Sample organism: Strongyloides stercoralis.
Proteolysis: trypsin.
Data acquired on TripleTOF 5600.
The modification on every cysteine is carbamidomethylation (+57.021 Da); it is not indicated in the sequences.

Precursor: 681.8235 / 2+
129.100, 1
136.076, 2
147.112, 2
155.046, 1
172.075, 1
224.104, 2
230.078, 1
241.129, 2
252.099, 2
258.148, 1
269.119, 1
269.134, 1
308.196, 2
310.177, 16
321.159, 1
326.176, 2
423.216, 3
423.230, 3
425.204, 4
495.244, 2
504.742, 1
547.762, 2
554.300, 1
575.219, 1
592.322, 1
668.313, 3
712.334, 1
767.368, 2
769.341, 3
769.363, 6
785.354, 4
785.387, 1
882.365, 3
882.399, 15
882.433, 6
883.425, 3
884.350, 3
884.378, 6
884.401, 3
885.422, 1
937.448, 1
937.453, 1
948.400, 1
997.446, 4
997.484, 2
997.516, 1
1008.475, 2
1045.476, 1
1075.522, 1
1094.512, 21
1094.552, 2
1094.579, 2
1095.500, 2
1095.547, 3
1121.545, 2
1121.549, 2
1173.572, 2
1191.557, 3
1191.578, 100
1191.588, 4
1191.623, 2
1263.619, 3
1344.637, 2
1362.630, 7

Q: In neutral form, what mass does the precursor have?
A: From (m/z − 1.00728) × 2 we get 1361.632 Da.

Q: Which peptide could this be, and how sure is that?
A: {"GNPPIDGGMVDYK": "99%"}

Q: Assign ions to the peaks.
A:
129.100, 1 [?]
136.076, 2 [Y immonium]
147.112, 2 [y1]
155.046, 1 [b2-NH3]
172.075, 1 [b2]
224.104, 2 [?]
230.078, 1 [internal DGG]
241.129, 2 [a3]
252.099, 2 [b3-NH3]
258.148, 1 [?]
269.119, 1 [?]
269.134, 1 [?]
308.196, 2 [internal PPI]
310.177, 16 [y2]
321.159, 1 [?]
326.176, 2 [?]
423.216, 3 [?]
423.230, 3 [?]
425.204, 4 [y3]
495.244, 2 [?]
504.742, 1 [?]
547.762, 2 [y10²⁺]
554.300, 1 [?]
575.219, 1 [?]
592.322, 1 [?]
668.313, 3 [?]
712.334, 1 [y6]
767.368, 2 [?]
769.341, 3 [?]
769.363, 6 [y7]
785.354, 4 [?]
785.387, 1 [?]
882.365, 3 [?]
882.399, 15 [?]
882.433, 6 [?]
883.425, 3 [?]
884.350, 3 [?]
884.378, 6 [y8]
884.401, 3 [?]
885.422, 1 [?]
937.448, 1 [?]
937.453, 1 [?]
948.400, 1 [?]
997.446, 4 [?]
997.484, 2 [y9]
997.516, 1 [?]
1008.475, 2 [?]
1045.476, 1 [?]
1075.522, 1 [?]
1094.512, 21 [y10]
1094.552, 2 [?]
1094.579, 2 [?]
1095.500, 2 [?]
1095.547, 3 [?]
1121.545, 2 [?]
1121.549, 2 [?]
1173.572, 2 [y11-H2O]
1191.557, 3 [?]
1191.578, 100 [y11]
1191.588, 4 [?]
1191.623, 2 [?]
1263.619, 3 [?]
1344.637, 2 [?]
1362.630, 7 [parent]

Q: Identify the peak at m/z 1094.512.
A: The ion y10 accounts for m/z 1094.512: the last 10 residues (PIDGGMVDYK), charge 1+.

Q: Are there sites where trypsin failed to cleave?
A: Zero.